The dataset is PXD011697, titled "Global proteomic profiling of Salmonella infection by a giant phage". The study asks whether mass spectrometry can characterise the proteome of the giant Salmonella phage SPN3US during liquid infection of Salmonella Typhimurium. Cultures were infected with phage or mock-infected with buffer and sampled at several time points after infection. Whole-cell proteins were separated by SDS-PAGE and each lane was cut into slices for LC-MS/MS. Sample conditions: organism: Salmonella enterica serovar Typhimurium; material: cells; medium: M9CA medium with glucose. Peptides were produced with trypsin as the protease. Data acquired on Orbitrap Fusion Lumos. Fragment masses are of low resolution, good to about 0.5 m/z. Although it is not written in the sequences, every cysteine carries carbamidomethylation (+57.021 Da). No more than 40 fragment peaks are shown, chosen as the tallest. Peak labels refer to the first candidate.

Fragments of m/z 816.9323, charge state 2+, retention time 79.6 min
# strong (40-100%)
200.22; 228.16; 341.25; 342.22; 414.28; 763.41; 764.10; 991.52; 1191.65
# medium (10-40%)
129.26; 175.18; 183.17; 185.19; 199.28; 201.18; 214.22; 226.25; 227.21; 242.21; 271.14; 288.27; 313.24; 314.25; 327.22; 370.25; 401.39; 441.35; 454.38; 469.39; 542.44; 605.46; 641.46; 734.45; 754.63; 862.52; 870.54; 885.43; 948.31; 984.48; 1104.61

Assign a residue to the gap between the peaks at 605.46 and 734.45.
For a gap of 128.99, the match is glutamate (E), with residue mass 129.04.

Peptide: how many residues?
Peptide length = 14 residues.

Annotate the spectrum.
414.28 [a4], 991.52 [y8], 1191.65 [y10], 862.52 [y7], 605.46 [y5], 1104.61 [y9], 175.18 [y1], 734.45 [y6], 271.14 [y2-NH3], 401.39 [y3], 183.17 [b2-H2O], 288.27 [y2], 314.25 [b3]

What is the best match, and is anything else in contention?
EALQSLEQEGFLIR
Conf.: 99%